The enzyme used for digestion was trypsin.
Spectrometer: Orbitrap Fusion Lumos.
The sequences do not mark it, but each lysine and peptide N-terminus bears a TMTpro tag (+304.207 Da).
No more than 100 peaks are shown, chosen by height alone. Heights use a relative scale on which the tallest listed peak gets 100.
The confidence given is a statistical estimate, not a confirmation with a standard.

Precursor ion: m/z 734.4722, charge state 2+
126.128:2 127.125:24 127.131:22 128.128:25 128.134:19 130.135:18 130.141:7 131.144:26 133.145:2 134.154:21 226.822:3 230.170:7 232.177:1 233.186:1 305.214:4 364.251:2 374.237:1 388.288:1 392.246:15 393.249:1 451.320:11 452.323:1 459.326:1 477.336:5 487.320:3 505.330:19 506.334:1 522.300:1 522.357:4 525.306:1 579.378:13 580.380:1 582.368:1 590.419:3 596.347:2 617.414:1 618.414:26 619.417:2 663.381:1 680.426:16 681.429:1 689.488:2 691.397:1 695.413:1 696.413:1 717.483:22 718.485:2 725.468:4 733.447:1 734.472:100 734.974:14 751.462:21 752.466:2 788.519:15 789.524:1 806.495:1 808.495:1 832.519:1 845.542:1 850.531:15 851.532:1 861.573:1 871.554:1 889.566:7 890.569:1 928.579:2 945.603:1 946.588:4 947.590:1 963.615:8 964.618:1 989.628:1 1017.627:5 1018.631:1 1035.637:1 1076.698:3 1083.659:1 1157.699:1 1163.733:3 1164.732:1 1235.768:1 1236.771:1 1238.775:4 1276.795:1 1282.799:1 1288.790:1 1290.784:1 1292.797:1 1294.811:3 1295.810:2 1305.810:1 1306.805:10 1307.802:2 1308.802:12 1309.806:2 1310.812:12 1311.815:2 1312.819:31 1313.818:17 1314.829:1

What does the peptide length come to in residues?
Length: 9 residues.

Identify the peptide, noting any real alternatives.
SIIVATGAK - very strong, 99%

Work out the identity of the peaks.
y1 = 451.32 | y2 = 522.36 | y3 = 579.38 | y4 = 680.43 | y5 = 751.46 | y6 = 850.53 | y7 = 963.62 | y8 = 1076.70 | b1 = 392.25 | b2 = 505.33 | b3 = 618.41 | b4 = 717.48 | b5 = 788.52 | b6 = 889.57 | b7 = 946.59 | b8 = 1017.63 | y6-18 = 832.52 | y7-18 = 945.60 | b2-18 = 487.32 | b6-18 = 871.55 | b7-18 = 928.58 | a1 = 364.25 | a2 = 477.34 | a3 = 590.42 | a4 = 689.49 | a6 = 861.57 | a8 = 989.63 | p-18^2 = 725.47 | p^2 = 734.47 | cleaved tag = 305.21 | tag reporter = 126.13 | tag reporter = 127.13 | tag reporter = 127.13 | tag reporter = 128.13 | tag reporter = 128.13 | tag reporter = 130.14 | tag reporter = 130.14 | tag reporter = 131.14 | tag reporter = 133.15 | tag reporter = 134.15 | b1 isotope = 393.25 | y1 isotope = 452.32 | b2 isotope = 506.33 | y3 isotope = 580.38 | b3 isotope = 619.42 | y4 isotope = 681.43 | b4 isotope = 718.49 | p^2 isotope = 734.97 | y5 isotope = 752.47 | b5 isotope = 789.52 | y6 isotope = 851.53 | b6 isotope = 890.57 | b7 isotope = 947.59 | y7 isotope = 964.62 | b8 isotope = 1018.63